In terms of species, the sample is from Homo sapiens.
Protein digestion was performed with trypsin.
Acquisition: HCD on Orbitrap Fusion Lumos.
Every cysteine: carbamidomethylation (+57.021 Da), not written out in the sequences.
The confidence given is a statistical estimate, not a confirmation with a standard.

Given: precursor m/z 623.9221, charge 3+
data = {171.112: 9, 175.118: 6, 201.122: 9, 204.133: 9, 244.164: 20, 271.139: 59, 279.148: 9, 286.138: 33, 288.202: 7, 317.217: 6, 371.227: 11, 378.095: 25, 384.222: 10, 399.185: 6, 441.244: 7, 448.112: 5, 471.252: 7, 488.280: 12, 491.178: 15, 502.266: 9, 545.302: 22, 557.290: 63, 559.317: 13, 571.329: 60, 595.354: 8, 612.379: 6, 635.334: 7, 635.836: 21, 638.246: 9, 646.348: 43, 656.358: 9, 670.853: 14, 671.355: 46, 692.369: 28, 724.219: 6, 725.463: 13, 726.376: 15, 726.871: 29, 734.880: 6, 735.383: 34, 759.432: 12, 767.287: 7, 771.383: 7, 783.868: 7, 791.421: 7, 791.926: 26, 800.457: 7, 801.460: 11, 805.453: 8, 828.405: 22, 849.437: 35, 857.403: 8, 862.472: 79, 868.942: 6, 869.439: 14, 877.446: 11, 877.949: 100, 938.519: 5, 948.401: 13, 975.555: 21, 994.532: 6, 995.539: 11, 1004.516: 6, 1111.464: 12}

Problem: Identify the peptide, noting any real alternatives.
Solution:
#1 DDM(ox)IFEDCGDVPSEPK [almost certain]

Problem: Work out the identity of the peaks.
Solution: y5 557.290 | b3 378.095 | y8 828.405 | y2 244.164 | b4 491.178 | y6 656.358 | y5^2 279.148 | b5 638.246 | y7 771.383 | b6 767.287
Further peaks fit a co-eluting peptide: IGDLQAFQGHGAGNLAGLK (3+, m/z 623.00): b2 171.112 | b3 286.138 | y3 317.217 | y9 800.457 | y11 994.532